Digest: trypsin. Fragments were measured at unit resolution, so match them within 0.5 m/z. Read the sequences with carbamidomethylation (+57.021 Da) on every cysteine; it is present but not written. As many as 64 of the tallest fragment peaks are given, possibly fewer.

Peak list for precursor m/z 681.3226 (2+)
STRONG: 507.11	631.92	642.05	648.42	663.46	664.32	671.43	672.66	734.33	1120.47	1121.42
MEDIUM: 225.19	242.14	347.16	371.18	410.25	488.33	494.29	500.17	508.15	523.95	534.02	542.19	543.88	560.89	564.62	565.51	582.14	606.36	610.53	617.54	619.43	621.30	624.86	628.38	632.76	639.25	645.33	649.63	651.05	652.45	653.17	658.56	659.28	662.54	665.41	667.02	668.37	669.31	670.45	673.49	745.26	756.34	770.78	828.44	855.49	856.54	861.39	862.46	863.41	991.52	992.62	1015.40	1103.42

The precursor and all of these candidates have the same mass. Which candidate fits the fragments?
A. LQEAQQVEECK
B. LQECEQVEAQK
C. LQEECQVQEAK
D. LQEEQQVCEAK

D, peptide LQEEQQVCEAK.

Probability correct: 0.99
Peak annotations:
m/z 225.19: b2-NH3
m/z 242.14: b2
m/z 347.16: y3
m/z 371.18: b3
m/z 500.17: b4
m/z 507.11: y4
m/z 508.15: y4 isotope
m/z 560.89: y9++
m/z 606.36: y5
m/z 624.86: y10++
m/z 628.38: b5
m/z 672.66: p-H2O++
m/z 734.33: y6
m/z 756.34: b6
m/z 855.49: b7
m/z 856.54: b7 isotope
m/z 862.46: y7
m/z 863.41: y7 isotope
m/z 991.52: y8
m/z 992.62: y8 isotope
m/z 1015.40: b8
m/z 1120.47: y9
m/z 1121.42: y9 isotope